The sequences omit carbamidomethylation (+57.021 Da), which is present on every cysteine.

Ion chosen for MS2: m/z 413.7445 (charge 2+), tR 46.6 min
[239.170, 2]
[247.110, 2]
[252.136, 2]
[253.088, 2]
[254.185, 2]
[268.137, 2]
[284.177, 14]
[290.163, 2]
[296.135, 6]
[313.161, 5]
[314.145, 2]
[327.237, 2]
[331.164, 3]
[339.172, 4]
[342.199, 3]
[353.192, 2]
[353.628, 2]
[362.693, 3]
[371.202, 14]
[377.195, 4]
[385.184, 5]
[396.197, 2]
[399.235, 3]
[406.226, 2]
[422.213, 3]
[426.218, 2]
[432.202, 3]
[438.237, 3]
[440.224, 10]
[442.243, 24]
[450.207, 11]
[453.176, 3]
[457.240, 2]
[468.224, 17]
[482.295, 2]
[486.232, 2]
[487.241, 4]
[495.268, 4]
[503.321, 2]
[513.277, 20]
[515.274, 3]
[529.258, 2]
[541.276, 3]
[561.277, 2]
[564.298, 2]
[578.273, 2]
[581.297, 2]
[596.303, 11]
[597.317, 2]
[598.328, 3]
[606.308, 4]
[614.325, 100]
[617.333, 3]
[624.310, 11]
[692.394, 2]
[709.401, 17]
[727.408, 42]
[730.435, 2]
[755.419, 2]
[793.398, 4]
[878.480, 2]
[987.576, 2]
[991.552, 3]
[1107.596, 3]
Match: VLTAASHK
How sure: secure
Calculated monoisotopic mass: 825.4709 Da; Precursor mass error: +4.3 ppm; Intensity explained: 53%; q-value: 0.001; Measured neutral mass: 825.474 Da; Cleavage: one end was not made by the enzyme; Stretches of unproven order: S6-K8
Fragment assignments: 296.135 ASH internal, 353.192 y3-H2O, 371.202 y3, 442.243 y4, 495.268 y5-H2O, 513.277 y5, 614.325 y6, 709.401 y7-H2O, 727.408 y7

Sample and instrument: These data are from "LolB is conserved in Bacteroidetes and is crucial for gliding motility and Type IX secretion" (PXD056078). The specimen is from Flavobacterium johnsoniae. Enzymatic digestion was performed using trypsin. Acquisition instrument: timsTOF Pro.